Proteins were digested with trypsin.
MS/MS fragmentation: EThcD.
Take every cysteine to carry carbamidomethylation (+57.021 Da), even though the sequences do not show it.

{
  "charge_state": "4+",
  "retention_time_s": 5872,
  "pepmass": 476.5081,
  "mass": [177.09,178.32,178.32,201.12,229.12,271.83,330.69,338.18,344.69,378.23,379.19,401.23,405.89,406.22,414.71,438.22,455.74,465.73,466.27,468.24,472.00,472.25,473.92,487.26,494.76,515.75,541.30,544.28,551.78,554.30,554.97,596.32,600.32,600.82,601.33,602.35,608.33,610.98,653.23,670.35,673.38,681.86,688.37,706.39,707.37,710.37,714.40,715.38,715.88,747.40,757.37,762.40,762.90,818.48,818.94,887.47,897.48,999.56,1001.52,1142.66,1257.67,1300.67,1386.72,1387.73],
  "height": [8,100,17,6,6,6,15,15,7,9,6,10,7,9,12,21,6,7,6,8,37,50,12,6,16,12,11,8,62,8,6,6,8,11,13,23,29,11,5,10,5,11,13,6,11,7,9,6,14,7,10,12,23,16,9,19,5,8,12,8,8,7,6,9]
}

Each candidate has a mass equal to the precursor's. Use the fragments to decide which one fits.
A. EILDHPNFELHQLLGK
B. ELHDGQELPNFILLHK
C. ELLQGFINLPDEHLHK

The answer is C. The b, y, c and z ions that match come to 2 for A, 4 for B and 19 for C.

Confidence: 0.99
Peak identities:
m/z 438.22: y7++
m/z 494.76: y8++
m/z 551.78: y9++
m/z 608.33: y10++
m/z 405.89: y10+++
m/z 681.86: y11++
m/z 710.37: y12++
m/z 473.92: y12+++
m/z 554.30: y14+++
m/z 600.32: z10++
m/z 541.30: b5
m/z 688.37: b6
m/z 818.48: c7
m/z 1142.66: c10
m/z 1257.67: c11
m/z 1386.72: c12
m/z 762.40: c13++
m/z 818.94: c14++
m/z 887.47: c15++
m/z 466.27: b4-H2O
m/z 670.35: b6-H2O
m/z 897.48: b8-H2O
m/z 472.00: precursor-H2O++++
m/z 472.25: precursor-NH3++++
m/z 406.22: y10+++ isotope
m/z 600.82: z10++ isotope
m/z 601.33: z10++ 2nd isotope
m/z 1387.73: c12 isotope